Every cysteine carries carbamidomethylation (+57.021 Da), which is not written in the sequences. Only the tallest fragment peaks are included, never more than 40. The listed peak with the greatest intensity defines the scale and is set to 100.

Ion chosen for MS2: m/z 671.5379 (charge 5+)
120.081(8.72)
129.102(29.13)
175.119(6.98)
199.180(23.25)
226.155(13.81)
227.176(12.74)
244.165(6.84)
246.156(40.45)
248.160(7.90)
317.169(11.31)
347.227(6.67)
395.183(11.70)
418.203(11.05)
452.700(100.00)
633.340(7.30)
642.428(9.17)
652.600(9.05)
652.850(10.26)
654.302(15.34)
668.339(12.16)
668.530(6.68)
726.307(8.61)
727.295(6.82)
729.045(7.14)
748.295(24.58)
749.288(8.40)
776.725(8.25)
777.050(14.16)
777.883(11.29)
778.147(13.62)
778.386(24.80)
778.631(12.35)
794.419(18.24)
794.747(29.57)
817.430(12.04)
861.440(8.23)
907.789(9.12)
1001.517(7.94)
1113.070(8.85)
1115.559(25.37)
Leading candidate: RTMREDDPKPVGALAGHQDGITFIDSKGDAR
Confidence: 0.90
PTMs: none; Formula: C141H229N45O48S; Calculated monoisotopic mass: 3352.6582 Da; Mass error: -1.5 ppm; Matched intensity: 37%; Bonds covered: 8 of 30; From protein: DDB1- and CUL4-associated factor 11 (DCAF11, Q8TEB1); Location: 338-368; Measured neutral mass: 3352.653 Da
Fragment ions: 120.081 imm. F; 175.119 y1; 246.156 y2; 317.169 y6^2+; 395.183 b6^2+; 418.203 y4; 452.700 b7^2+; 817.430 y24^3+; 861.440 y8; 907.789 b25^3+; 1113.070 y22^2+

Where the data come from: The sample comes from Homo sapiens. The protein sample was treated with trypsin for digestion. Fragmentation by HCD.